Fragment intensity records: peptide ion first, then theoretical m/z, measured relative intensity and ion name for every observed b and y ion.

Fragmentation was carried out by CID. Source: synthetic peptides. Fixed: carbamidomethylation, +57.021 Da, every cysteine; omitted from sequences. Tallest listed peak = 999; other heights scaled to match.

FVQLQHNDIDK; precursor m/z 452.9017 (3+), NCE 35
	[147.11, 59] (y1)
	[245.63, 48] (y4++)
	[247.14, 262] (b2)
	[262.14, 36] (y2)
	[371.18, 166] (y6++)
	[375.20, 190] (b3)
	[377.21, 48] (b6++)
	[434.23, 166] (b7++)
	[435.21, 357] (y7++)
	[488.29, 48] (b4)
	[490.25, 36] (y4)
	[491.74, 345] (b8++)
	[548.28, 452] (b9++)
	[555.78, 999] (y9++)
	[604.29, 48] (y5)
	[605.31, 333] (y10++)
	[616.35, 36] (b5)
	[741.35, 36] (y6)

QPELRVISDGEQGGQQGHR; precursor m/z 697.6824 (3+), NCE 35
	[312.18, 71] (y2)
	[313.16, 48] (y5++)
	[341.67, 95] (y6++)
	[369.20, 285] (y3)
	[370.18, 190] (y7++)
	[434.21, 190] (y8++)
	[462.27, 24] (b8++)
	[468.25, 24] (b4)
	[497.26, 262] (y4)
	[498.73, 119] (y9++)
	[519.78, 48] (b9++)
	[527.24, 999] (y10++)
	[548.29, 24] (b10++)
	[584.76, 143] (y11++)
	[612.81, 95] (b11++)
	[624.35, 48] (b5)
	[625.32, 143] (y5)
	[628.27, 214] (y12++)
	[676.84, 143] (b12++)
	[682.34, 333] (y6)
	[684.82, 71] (y13++)
	[723.41, 48] (b6)
	[734.35, 48] (y14++)
	[739.36, 761] (y7)
	[812.40, 71] (y15++)
	[836.50, 24] (b7)
	[867.42, 262] (y8)
	[868.94, 214] (y16++)
	[890.43, 48] (b17++)
	[923.53, 48] (b8)
	[933.46, 523] (y17++)
	[958.96, 71] (b18++)
	[981.99, 48] (y18++)
	[996.46, 48] (y9)
	[1038.56, 119] (b9)
	[1053.48, 619] (y10)
	[1168.51, 48] (y11)
	[1224.62, 48] (b11)
	[1255.54, 48] (y12)

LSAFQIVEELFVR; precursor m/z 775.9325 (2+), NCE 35
	[274.19, 150] (y2)
	[419.23, 40] (b4)
	[421.26, 480] (y3)
	[502.79, 30] (y8++)
	[534.34, 330] (y4)
	[547.29, 260] (b5)
	[566.82, 20] (y9++)
	[640.36, 80] (y10++)
	[660.37, 300] (b6)
	[663.38, 330] (y5)
	[675.87, 30] (y11++)
	[719.39, 70] (y12++)
	[759.44, 230] (b7)
	[792.43, 609] (y6)
	[888.48, 110] (b8)
	[891.49, 999] (y7)
	[1004.58, 629] (y8)
	[1017.53, 190] (b9)
	[1130.61, 290] (b10)
	[1132.64, 440] (y9)
	[1277.68, 130] (b11)
	[1279.70, 120] (y10)
	[1350.74, 40] (y11)
	[1376.75, 180] (b12)

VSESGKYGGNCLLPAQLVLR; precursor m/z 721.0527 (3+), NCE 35
	[288.20, 20] (y2)
	[387.27, 20] (y3)
	[398.76, 250] (y7++)
	[403.18, 20] (b4)
	[455.30, 70] (y8++)
	[490.23, 50] (b10++)
	[500.36, 30] (y4)
	[570.24, 70] (b11++)
	[588.30, 80] (b6)
	[591.85, 30] (y10++)
	[626.78, 210] (b12++)
	[628.41, 130] (y5)
	[648.88, 30] (y11++)
	[677.39, 20] (y12++)
	[683.33, 749] (b13++)
	[699.45, 80] (y6)
	[705.90, 10] (y13++)
	[731.85, 10] (b14++)
	[751.36, 20] (b7)
	[767.37, 20] (b15++)
	[796.50, 999] (y7)
	[808.38, 10] (b8)
	[831.40, 30] (b16++)
	[851.48, 20] (y15++)
	[879.99, 20] (y16++)
	[887.94, 50] (b17++)
	[909.59, 170] (y8)
	[923.50, 70] (y17++)
	[937.48, 40] (b18++)
	[979.45, 20] (b10)
	[988.03, 60] (y18++)
	[994.02, 50] (b19++)
	[1022.67, 50] (y9)
	[1031.54, 30] (y19++)
	[1252.56, 20] (b12)
	[1365.65, 70] (b13)